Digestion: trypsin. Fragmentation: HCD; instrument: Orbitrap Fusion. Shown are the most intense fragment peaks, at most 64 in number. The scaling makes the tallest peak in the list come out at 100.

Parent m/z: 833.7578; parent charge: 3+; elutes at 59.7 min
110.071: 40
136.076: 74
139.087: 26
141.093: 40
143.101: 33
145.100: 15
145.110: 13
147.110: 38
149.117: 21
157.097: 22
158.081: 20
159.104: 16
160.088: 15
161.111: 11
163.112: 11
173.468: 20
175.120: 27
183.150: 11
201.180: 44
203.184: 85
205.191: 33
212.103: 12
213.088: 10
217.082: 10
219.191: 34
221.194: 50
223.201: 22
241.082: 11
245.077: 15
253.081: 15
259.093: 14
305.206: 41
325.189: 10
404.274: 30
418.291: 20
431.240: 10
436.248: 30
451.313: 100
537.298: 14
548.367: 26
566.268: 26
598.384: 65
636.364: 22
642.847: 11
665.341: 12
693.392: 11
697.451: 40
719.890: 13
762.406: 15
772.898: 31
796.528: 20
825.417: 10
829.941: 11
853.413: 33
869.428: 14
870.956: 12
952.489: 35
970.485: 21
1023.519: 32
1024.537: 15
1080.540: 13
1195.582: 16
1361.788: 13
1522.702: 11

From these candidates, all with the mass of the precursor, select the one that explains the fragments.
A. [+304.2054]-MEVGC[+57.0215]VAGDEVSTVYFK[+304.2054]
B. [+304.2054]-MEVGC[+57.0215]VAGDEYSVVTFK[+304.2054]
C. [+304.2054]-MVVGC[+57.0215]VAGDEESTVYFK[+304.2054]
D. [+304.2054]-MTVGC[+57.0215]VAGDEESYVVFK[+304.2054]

D; [+304.2054]-MTVGC[+57.0215]VAGDEESYVVFK[+304.2054]. b and y ions that find a matching peak: 3 for A, 3 for B, 3 for C and 13 for D.

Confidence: 0.99
Peak identities: y1+ = 451.313 | y2+ = 598.384 | y3+ = 697.451 | y4+ = 796.528 | b1+ = 436.248 | b2+ = 537.298 | b3+ = 636.364 | b4+ = 693.392 | b5+ = 853.413 | b6+ = 952.489 | b7+ = 1023.519 | b8+ = 1080.540 | b9+ = 1195.582 | b12-H2O+ = 1522.702 | a5+ = 825.417 | imm Y = 136.076